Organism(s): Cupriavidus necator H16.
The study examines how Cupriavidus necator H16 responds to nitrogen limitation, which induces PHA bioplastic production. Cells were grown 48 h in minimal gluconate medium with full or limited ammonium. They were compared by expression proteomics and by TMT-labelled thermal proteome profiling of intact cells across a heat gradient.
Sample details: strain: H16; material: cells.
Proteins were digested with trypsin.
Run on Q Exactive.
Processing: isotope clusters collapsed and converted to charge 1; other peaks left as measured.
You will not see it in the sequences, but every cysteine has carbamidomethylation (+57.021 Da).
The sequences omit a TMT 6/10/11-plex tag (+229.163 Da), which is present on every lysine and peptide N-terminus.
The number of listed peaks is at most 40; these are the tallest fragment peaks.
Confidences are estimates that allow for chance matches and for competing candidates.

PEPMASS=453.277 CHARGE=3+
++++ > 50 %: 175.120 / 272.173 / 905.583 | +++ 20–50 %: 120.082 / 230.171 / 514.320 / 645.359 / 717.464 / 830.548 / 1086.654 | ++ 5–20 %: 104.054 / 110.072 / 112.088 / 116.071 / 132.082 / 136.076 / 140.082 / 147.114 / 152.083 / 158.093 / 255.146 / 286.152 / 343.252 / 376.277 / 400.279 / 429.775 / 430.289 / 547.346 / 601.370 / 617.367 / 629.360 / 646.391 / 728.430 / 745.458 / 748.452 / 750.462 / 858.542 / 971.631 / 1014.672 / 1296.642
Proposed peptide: RPYVIIDPR - confident
Modifications: only the fixed ones; Molecular formula: C60[13C]4H105N16[15N]O15; Monoisotopic mass: 1356.8081 Da; Measured neutral mass: 1356.809 Da
Peaks accounted for: immonium R-NH3 (112.088), immonium Y (136.076), y1-NH3 (158.093), y1 (175.120), intact tag (230.171), y2-NH3 (255.146), y2 (272.173), b5++ (429.775), b3-NH3 (629.360), b3 (646.391), a4 (717.464), b4-NH3 (728.430), b4 (745.458), a5 (830.548), b5 (858.542), b6 (971.631), b7 (1086.654)